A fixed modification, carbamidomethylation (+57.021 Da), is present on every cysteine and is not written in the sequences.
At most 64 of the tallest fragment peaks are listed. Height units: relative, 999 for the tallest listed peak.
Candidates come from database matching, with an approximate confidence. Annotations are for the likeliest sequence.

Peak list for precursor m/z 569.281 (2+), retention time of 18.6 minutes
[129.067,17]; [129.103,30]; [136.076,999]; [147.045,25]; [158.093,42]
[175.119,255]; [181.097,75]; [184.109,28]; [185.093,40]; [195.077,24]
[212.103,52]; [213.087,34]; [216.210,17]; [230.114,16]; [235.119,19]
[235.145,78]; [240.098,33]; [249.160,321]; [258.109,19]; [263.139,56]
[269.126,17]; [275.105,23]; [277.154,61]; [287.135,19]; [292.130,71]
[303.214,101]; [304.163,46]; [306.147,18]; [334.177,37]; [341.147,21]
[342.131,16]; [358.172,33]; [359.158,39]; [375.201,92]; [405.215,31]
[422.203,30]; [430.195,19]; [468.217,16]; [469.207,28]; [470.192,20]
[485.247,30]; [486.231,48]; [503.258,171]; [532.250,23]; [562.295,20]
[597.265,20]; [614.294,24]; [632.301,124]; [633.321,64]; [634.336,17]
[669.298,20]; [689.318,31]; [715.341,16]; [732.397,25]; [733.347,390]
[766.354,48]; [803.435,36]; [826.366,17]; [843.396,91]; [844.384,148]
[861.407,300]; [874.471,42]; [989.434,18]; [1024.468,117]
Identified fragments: y1 +R (175.119); y2 +E (304.163); y3 +A (375.201); y4 +Q (503.258); y5 +E (632.301); y6 +T (733.347); y7 +Q (861.407); y8 +Y (1024.468); b2 +IY (277.154); b3 +Q (405.215); y1-NH3 (158.093); y2-NH3 (287.135); y3-NH3 (358.172); y4-H2O (485.247); y4-NH3 (486.231); y5-H2O (614.294); y6-H2O (715.341); y7-H2O (843.396); y7-NH3 (844.384); y7-H2O++ (422.203); a2 (249.160); QT-H2O internal (212.103); QT internal (230.114); EQ-H2O internal (240.098); EQ internal (258.109); YQ internal (292.130); QTE-H2O internal (341.147); QTE internal (359.158); TEQA internal (430.195); imm. Y (136.076)
Best hit: IYQTEQAER
Match confidence: 99%
Runners-up: -
Modifications: none; Molecular formula: C48H76N14O18; Monoisotopic mass: 1136.5462 Da; Share of listed intensity explained: 77%; Cleavages seen: 8 of 8; From protein: Bifunctional protein GlmU (glmU, B4F0E9); Taxon: Proteus mirabilis; Observed mass: 1136.547 Da; Residues the ladder does not order: none

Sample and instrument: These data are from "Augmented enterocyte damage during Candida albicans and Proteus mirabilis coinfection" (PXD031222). Organisms in this study: Candida albicans and Proteus mirabilis HI4320. The sample: strain: HI4320; medium: KBM cell culture medium; treatment: none (unconditioned medium); time: 5 h. Digested with trypsin. Analysis was carried out on Q Exactive HF.